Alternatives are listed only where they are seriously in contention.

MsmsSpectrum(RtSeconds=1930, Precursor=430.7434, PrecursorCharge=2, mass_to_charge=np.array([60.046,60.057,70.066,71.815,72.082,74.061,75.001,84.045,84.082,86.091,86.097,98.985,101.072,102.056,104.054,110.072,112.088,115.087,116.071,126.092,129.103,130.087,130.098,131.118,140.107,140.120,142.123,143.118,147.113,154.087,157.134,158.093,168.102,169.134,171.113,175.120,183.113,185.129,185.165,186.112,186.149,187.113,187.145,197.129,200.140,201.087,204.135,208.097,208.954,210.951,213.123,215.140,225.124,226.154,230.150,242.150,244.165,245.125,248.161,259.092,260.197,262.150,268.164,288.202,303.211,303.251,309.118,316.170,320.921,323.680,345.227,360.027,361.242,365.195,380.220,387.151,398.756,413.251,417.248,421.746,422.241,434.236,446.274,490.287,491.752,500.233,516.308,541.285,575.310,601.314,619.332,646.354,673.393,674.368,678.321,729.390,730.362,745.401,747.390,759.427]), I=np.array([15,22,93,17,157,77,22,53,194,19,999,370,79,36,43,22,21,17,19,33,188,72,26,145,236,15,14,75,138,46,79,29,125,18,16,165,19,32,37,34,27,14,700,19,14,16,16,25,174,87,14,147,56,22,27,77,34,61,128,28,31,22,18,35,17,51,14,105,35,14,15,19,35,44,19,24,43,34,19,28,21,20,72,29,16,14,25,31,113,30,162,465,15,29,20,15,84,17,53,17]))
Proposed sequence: TLAEK[+56.0262]SR
Reliability: 90%
PTMs: propionylation on K5
Calculated mass: 859.4763 Da
Mass error: -4.7 ppm
Bond coverage: 6 of 6
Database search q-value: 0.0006
From protein: Zinc finger Ran-binding domain-containing protein 2 (ZRANB2, O95218)
Taxon: Homo sapiens
Observed mass: 859.472 Da
Order not shown by the fragments: none
Annotation: 60.046 is S immonium; 74.061 is a1; 84.045 is E-H2O immonium; 86.097 is L/I immonium; 102.056 is E immonium; 112.088 is R-NH3 immonium; 157.134 is internal-LA-CO; 158.093 is y1-NH3; 175.120 is y1; 185.129 is internal-LA; 187.145 is a2; 197.129 is b2-H2O; 201.087 is internal-AE; 215.140 is b2; 245.125 is y2-NH3; 262.150 is y2; 268.164 is b3-H2O; 323.680 is y5^2+; 380.220 is y6^2+; 421.746 is parent-H2O^2+; 446.274 is y3; 575.310 is y4; 646.354 is y5
Looks chimeric with: LQEEITK [z=2] - 147.113 is y1; 242.150 is b2; 248.161 is y2; 490.287 is y4; 500.233 is b4; 619.332 is y5; 747.390 is y6

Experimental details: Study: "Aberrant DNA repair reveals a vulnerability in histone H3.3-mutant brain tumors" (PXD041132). This sample is of Homo sapiens origin. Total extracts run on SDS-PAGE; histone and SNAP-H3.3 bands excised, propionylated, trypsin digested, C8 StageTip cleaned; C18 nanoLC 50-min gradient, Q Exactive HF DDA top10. Sample details: strain: U2OS; material: cells (histone gel bands from total extract). Protease for the digest: trypsin. Instrument and fragmentation method: Q Exactive HF, HCD.